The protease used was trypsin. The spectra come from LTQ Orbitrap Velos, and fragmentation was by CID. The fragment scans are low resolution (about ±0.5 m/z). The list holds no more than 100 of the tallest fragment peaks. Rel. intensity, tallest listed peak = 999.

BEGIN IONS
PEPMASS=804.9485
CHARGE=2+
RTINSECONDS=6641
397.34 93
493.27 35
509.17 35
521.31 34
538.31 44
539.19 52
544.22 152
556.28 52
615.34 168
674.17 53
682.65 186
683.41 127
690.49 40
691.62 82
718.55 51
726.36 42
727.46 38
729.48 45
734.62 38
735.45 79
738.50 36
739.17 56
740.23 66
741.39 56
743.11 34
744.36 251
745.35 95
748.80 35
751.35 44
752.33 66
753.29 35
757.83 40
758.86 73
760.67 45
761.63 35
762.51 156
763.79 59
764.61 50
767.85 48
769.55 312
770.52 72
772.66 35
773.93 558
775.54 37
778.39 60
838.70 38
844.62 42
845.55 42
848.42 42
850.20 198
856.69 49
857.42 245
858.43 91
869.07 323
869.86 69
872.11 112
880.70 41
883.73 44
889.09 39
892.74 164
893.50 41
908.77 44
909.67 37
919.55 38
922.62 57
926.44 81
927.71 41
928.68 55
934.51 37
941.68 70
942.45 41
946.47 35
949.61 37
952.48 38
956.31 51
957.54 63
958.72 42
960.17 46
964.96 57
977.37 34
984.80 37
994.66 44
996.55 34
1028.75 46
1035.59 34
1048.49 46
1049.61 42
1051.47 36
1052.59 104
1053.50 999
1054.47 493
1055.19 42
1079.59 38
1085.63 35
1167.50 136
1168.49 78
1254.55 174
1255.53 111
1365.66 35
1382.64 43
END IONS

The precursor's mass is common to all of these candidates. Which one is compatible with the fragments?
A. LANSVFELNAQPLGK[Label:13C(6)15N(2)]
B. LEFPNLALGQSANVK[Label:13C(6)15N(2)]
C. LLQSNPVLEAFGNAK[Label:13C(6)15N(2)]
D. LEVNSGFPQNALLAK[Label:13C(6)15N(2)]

Chosen: C (LLQSNPVLEAFGNAK[Label:13C(6)15N(2)]). The counts of b and y ions that match are 5 for A, 2 for B, 15 for C and 3 for D.

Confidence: confident
Marked peaks:
397.34	y4
538.31	b5-H2O
539.19	b5-NH3
544.22	y5
556.28	b5
615.34	y6
726.36	y7-H2O
735.45	b7-NH3
744.36	y7
745.35	y7 isotope
752.33	b7
753.29	b7 isotope
848.42	b8-NH3
857.42	y8
858.43	y8 isotope
1035.59	y10-H2O
1048.49	b10-NH3
1053.50	y10
1054.47	y10 isotope
1167.50	y11
1168.49	y11 isotope
1254.55	y12
1255.53	y12 isotope
1382.64	y13